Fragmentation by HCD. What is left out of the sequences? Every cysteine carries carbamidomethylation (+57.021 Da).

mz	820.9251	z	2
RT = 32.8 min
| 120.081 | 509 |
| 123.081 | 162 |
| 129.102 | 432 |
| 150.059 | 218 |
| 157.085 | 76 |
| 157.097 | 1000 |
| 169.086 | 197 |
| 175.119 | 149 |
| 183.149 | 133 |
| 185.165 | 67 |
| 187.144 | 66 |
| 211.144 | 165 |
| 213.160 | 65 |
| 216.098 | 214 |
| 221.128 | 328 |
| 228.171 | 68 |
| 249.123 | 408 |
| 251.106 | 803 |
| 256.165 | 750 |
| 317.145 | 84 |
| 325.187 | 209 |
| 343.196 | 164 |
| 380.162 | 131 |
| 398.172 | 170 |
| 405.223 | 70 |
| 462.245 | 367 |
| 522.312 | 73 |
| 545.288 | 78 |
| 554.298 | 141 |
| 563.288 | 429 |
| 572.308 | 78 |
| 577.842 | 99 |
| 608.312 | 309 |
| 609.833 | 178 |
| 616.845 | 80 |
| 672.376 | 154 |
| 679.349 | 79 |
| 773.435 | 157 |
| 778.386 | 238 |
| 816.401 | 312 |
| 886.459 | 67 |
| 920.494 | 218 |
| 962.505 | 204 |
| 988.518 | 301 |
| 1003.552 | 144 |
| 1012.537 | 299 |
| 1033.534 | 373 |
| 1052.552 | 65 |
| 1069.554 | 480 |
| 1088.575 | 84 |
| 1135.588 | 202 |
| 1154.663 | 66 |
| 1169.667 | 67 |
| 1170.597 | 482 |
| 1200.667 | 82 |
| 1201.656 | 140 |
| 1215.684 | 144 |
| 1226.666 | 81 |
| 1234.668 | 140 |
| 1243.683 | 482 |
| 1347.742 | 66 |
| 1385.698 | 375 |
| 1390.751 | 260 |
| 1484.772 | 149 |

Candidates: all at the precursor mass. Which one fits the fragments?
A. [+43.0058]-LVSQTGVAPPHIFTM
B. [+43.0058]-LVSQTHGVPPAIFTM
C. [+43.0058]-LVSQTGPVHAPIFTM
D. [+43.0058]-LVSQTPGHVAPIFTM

Answer: C
Matched b and y ion counts: 14 for A, 15 for B, 19 for C and 17 for D.

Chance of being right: 99%
Fragment ions: 157.097 [b1], 251.106 [y2], 256.165 [b2], 120.081 [immonium F], 1170.597 [y11], 1243.683 [b12], 1069.554 [y10], 129.102 [a1], 249.123 [internal FT], 1385.698 [y13], 1033.534 [b10], 221.128 [internal FT-CO], 816.401 [y7], 608.312 [y5], 1012.537 [y9], 1390.751 [b13], 150.059 [y1], 216.098 [internal SQ], 325.187 [b3-H2O], 962.505 [b9], 398.172 [y3], 211.144 [internal PI], 343.196 [b3], 1484.772 [y14], 1215.684 [a12], 554.298 [b5-H2O], 183.149 [internal PI-CO], 380.162 [y3-H2O], 317.145 [internal SQT], 1226.666 [b12-NH3], 679.349 [y6], 572.308 [b5], 405.223 [internal PVHA], 228.171 [a2]